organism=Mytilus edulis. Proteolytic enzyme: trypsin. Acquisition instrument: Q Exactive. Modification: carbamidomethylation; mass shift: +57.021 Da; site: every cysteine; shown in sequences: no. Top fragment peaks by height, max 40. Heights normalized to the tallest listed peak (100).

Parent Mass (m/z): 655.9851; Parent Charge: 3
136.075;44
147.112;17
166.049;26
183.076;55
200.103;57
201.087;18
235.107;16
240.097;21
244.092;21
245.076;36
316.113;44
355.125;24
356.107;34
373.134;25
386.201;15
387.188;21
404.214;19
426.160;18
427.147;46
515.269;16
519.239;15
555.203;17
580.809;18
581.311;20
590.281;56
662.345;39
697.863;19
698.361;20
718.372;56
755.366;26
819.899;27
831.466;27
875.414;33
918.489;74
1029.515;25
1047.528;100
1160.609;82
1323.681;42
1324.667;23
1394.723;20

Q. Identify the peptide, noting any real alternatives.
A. AQQDEAYLESLKADQEK
Confidence in the match: 0.99

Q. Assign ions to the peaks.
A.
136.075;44 [Y immonium]
147.112;17 [y1]
166.049;26 [?]
183.076;55 [b2-NH3]
200.103;57 [b2]
201.087;18 [int(EA)]
235.107;16 [int(AY)]
240.097;21 [?]
244.092;21 [int(QD)]
245.076;36 [int(DE)]
316.113;44 [int(DEA)]
355.125;24 [int(QDE-H2O)]
356.107;34 [?]
373.134;25 [int(QDE)]
386.201;15 [y3-H2O]
387.188;21 [y3-NH3]
404.214;19 [y3]
426.160;18 [b4-NH3]
427.147;46 [?]
515.269;16 [y9-H2O++]
519.239;15 [y4]
555.203;17 [b5-NH3]
580.809;18 [y10++]
581.311;20 [y10++ 13C]
590.281;56 [y5]
662.345;39 [y11++]
697.863;19 [y12++]
698.361;20 [y12++ 13C]
718.372;56 [y6]
755.366;26 [?]
819.899;27 [y14++]
831.466;27 [y7]
875.414;33 [y15-NH3++]
918.489;74 [y8]
1029.515;25 [y9-H2O]
1047.528;100 [y9]
1160.609;82 [y10]
1323.681;42 [y11]
1324.667;23 [?]
1394.723;20 [y12]

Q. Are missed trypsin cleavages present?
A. Yes, 1; the enzyme did not cut after K12.

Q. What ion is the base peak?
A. At m/z 1047.528 the ion is y9, which denotes the last 9 residues (ESLKADQEK), charge 1+.